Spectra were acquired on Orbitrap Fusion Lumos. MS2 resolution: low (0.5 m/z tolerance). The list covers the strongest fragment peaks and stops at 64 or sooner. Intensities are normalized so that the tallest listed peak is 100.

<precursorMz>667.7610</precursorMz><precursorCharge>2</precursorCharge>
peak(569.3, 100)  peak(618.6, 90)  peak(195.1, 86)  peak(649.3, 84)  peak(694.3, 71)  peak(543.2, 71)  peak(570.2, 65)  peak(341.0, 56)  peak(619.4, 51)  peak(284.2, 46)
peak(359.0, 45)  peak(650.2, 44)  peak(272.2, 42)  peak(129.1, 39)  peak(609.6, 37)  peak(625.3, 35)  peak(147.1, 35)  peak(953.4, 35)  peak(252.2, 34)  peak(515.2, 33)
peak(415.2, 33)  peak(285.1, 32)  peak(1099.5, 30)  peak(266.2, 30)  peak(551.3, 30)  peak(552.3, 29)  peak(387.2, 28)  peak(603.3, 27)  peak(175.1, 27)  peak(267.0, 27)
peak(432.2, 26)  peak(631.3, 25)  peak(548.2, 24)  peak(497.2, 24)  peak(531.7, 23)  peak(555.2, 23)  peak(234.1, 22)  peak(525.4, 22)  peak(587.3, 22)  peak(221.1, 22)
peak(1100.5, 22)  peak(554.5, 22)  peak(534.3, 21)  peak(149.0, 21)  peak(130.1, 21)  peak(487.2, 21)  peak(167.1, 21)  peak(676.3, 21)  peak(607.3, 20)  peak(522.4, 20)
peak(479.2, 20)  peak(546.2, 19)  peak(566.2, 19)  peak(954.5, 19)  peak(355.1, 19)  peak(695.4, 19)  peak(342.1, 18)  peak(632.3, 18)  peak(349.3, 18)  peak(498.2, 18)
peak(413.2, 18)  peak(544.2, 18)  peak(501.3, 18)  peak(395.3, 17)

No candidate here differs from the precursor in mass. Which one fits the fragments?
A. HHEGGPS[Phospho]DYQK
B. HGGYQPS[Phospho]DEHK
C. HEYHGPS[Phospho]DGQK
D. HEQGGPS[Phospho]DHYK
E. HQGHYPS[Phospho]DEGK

B, namely HGGYQPS[Phospho]DEHK. Matched b and y ions per candidate: 1 for A, 10 for B, 3 for C, 6 for D and 4 for E.

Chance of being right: 0.99
Peak annotations: 129.1 [y(1)-18], 147.1 [y(1)], 167.1 [a(2)], 195.1 [b(2)], 234.1 [b(3)-18], 252.2 [b(3)], 266.2 [y(2)-18], 272.2 [b(5)(2+)], 284.2 [y(2)], 387.2 [a(4)], 413.2 [y(3)], 415.2 [b(4)], 543.2 [b(5)], 544.2 [b(5) isotope], 618.6 [parent-98(2+)], 694.3 [y(6)-98], 953.4 [b(9)-98], 954.5 [b(9)-98 isotope], 1099.5 [y(10)-98], 1100.5 [y(10)-98 isotope]